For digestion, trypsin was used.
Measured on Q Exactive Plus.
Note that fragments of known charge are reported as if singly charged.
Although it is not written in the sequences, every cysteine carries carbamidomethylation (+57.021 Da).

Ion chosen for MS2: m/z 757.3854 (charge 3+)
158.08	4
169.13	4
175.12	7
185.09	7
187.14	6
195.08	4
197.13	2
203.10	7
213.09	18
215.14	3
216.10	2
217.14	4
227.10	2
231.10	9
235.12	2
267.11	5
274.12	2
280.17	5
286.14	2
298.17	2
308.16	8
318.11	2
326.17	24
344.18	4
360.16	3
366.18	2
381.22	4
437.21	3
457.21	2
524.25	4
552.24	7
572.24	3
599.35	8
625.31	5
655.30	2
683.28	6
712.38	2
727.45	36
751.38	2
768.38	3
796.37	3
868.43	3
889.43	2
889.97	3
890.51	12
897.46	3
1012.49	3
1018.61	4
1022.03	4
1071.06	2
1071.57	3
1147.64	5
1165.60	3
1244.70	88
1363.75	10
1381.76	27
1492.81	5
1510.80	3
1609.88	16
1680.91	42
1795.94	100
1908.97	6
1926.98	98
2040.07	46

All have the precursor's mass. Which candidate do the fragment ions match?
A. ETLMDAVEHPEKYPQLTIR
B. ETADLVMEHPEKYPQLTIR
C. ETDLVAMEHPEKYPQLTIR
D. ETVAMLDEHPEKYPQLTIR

The answer is A.

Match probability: 0.99
Interpreted peaks:
y1: 175.12
y6: 727.45
y7: 890.51
y8: 1018.61
y9: 1147.64
y10: 1244.70
y11: 1381.76
y12: 1510.80
y13: 1609.88
y14: 1680.91
y15: 1795.94
y16: 1926.98
y17: 2040.07
y18²⁺: 1071.06
b2: 231.10
b3: 344.18
y11-H2O: 1363.75
y12-H2O: 1492.81
y16-H2O: 1908.97
b2-H2O: 213.09
b3-H2O: 326.17
b4-H2O: 457.21
b5-H2O: 572.24
a2: 203.10
precursor-H2O³⁺: 751.38
internal-TL-CO: 187.14
internal-TL-H2O: 197.13
internal-TL: 215.14
internal-PE: 227.10
internal-HP: 235.12
internal-EH: 267.11
internal-DAV: 286.14
internal-MDA: 318.11
internal-LMD: 360.16
internal-VEH: 366.18
internal-AVEH: 437.21
y18²⁺ iso1: 1071.57